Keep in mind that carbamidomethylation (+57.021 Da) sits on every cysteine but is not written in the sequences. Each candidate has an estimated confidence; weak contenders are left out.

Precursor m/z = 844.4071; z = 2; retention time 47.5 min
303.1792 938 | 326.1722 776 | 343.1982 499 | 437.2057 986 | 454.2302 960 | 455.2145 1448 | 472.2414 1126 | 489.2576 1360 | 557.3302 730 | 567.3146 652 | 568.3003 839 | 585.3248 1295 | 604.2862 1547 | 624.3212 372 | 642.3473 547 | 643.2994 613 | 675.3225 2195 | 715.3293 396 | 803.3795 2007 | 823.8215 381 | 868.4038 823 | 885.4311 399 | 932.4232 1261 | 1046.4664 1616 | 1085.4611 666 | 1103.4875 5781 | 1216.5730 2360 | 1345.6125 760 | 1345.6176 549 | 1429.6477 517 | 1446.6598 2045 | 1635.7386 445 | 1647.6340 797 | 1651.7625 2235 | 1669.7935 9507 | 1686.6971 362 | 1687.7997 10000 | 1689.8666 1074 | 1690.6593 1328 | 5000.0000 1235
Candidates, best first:
1. QLTELGNEQADWAGR: 0.99
Modified residues: none; Molecular formula: C71H110N22O26; Precursor error: +2.1 ppm; Intensity explained: 67%; Bonds covered: 11 of 14; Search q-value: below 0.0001
Peak identities:
303.1792 938 "y(3)" | 326.1722 776 "b(3)-17" | 343.1982 499 "b(3)" | 437.2057 986 "?" | 454.2302 960 "b(4)-18" | 455.2145 1448 "b(4)-17" | 472.2414 1126 "b(4)" | 489.2576 1360 "y(4)" | 557.3302 730 "a(5)" | 567.3146 652 "b(5)-18" | 568.3003 839 "b(5)-17" | 585.3248 1295 "b(5)" | 604.2862 1547 "y(5)" | 624.3212 372 "?" | 642.3473 547 "b(6)" | 643.2994 613 "?" | 675.3225 2195 "y(6)" | 715.3293 396 "?" | 803.3795 2007 "y(7)" | 823.8215 381 "?" | 868.4038 823 "b(8)-17" | 885.4311 399 "b(8)" | 932.4232 1261 "y(8)" | 1046.4664 1616 "y(9)" | 1085.4611 666 "?" | 1103.4875 5781 "y(10)" | 1216.5730 2360 "y(11)" | 1345.6125 760 "y(12)" | 1345.6176 549 "?" | 1429.6477 517 "y(13)-17" | 1446.6598 2045 "y(13)" | 1635.7386 445 "?" | 1647.6340 797 "?" | 1651.7625 2235 "?" | 1669.7935 9507 "?" | 1686.6971 362 "?" | 1687.7997 10000 "prec" | 1689.8666 1074 "?" | 1690.6593 1328 "?" | 5000.0000 1235 "?"

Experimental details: Source species: Adineta vaga. Sample details: material: whole animal soluble protein extract. The protease here was trypsin. Spectra from timsTOF Pro.